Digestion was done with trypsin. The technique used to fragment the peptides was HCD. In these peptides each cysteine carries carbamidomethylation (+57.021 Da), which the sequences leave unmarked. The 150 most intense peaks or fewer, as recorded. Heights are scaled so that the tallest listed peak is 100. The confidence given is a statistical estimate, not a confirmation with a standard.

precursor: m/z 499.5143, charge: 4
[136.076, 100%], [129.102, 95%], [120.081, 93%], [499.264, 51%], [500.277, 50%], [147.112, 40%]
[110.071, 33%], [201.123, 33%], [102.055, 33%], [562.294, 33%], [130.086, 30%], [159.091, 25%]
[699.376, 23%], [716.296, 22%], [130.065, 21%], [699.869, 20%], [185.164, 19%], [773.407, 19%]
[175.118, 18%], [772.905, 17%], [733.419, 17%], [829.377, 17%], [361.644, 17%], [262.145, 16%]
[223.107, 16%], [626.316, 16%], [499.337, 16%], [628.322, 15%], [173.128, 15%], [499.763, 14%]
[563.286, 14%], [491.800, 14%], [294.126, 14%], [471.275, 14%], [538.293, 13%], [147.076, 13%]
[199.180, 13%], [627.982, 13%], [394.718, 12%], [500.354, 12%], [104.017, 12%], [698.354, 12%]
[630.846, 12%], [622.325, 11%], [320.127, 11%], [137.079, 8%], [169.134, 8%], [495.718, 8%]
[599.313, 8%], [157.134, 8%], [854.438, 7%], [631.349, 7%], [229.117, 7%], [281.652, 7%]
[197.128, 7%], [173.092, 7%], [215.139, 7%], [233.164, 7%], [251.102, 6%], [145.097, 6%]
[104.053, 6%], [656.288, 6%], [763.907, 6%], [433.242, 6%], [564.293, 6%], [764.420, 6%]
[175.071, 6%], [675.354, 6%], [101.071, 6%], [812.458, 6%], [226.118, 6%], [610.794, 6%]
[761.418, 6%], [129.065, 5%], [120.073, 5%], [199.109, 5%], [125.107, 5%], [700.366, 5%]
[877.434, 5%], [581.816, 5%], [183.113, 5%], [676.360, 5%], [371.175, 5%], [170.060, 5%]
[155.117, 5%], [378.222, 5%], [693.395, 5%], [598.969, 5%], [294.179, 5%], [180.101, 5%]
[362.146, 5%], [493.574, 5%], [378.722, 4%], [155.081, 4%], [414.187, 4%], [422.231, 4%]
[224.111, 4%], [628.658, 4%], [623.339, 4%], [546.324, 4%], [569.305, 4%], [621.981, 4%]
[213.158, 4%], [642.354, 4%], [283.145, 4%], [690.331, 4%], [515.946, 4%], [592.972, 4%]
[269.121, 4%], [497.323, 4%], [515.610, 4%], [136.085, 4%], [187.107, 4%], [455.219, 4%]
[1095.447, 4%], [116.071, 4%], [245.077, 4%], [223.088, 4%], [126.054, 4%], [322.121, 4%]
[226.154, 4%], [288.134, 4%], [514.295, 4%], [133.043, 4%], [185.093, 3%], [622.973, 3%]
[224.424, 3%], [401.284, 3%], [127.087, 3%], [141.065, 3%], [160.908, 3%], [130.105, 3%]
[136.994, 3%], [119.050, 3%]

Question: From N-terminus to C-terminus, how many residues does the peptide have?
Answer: 16 residues in total.

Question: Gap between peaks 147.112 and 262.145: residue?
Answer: A difference of 115.033 is observed; it matches asparagine (N) with deamidation, residue mass 115.027.

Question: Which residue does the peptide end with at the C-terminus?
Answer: Lysine, symbol K.

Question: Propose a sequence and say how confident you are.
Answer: LSSYFHFREPVELKN(+0.98)K
Confidence: near certain, 99%

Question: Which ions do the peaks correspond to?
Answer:
| m/z | ion |
|---|---|
| 147.112 | y1 |
| 262.145 | y2 |
| 630.846 | y10²⁺ |
| 699.376 | y11²⁺ |
| 772.905 | y12²⁺ |
| 515.610 | y12³⁺ |
| 854.438 | y13²⁺ |
| 598.969 | y14³⁺ |
| 627.982 | y15³⁺ |
| 201.123 | b2 |
| 455.219 | b11³⁺ |
| 129.102 | y1-H2O |
| 130.086 | y1-NH3 |
| 187.107 | y3-NH3²⁺ |
| 622.325 | y10-NH3²⁺ |
| 763.907 | y12-H2O²⁺ |
| 183.113 | b2-H2O |
| 173.128 | a2 |
| 102.055 | E immonium |
| 110.071 | H immonium |
| 120.081 | F immonium |
| 136.076 | Y immonium |
| 130.105 | y1-H2O M+1 |
| 137.079 | Y immonium M+1 |
| 515.946 | y12³⁺ M+1 |
| 631.349 | y10²⁺ M+1 |
| 773.407 | y12²⁺ M+1 |